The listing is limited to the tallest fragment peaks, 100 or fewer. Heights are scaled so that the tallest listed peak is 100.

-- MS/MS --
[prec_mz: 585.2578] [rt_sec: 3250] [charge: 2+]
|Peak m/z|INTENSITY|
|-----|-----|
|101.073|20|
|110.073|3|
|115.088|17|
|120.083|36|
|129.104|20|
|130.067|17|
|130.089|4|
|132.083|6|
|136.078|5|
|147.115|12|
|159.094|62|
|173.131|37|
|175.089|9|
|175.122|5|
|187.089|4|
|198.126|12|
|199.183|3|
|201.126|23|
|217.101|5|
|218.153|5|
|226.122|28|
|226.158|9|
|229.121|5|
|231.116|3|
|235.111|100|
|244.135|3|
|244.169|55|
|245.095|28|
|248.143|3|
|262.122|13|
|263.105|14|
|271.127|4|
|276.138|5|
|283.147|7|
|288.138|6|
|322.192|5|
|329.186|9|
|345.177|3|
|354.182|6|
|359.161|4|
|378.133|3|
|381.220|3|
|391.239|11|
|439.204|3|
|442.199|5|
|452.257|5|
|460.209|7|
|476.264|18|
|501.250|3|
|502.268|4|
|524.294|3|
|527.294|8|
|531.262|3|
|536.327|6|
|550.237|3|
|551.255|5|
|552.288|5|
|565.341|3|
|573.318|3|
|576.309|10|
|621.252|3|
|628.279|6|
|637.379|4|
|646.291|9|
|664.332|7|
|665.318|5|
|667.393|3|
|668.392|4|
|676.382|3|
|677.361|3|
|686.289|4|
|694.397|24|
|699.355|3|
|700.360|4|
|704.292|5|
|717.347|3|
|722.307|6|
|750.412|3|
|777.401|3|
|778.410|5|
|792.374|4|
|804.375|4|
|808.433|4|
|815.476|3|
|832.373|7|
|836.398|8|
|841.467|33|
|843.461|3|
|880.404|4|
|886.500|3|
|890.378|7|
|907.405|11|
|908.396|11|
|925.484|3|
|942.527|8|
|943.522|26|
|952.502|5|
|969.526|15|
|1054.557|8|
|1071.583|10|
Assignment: DFDDKTWWG
How sure: high, 98%
Also possible: nothing close
PTMs: none
Monoisotopic mass: 1168.4825 Da
Error: +15.8 ppm
Share of listed intensity explained: 31%
Backbone bonds with an ion: 5 of 8
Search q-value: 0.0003
Organism: Leuconostoc gasicomitatum
Measured neutral mass: 1168.501 Da
Residues whose order the peaks leave open: D1-F2, D4-K5, W8-G9
Annotated peaks:
| m/z | ion |
|---|---|
| 120.083 | Imm-F |
| 159.094 | Imm-W |
| 235.111 | a2 |
| 245.095 | b2-H2O |
| 262.122 | y2 |
| 263.105 | b2 |
| 359.161 | internal-DDK |
| 378.133 | b3 |
| 460.209 | internal-DDKT |
| 531.262 | internal-DKTW |
| 621.252 | b5 |
| 704.292 | b6-H2O |
| 722.307 | b6 |
| 792.374 | y6 |
| 890.378 | b7-H2O |
| 907.405 | y7 |
| 908.396 | b7 |
Another precursor seems to contribute: SLQFGTTIFR [z=2] - y1 175.122, b2 201.126, y2 322.192, b3 329.186, y4 536.327, y6 694.397, y7 841.467, y8 969.526

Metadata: Recorded for this sample: material: bacterial cells; medium: meat simulation medium; time: exponential growth phase. Enzymatic digestion was performed using trypsin. Mass spectrometer Q Exactive HF-X, fragmentation HCD.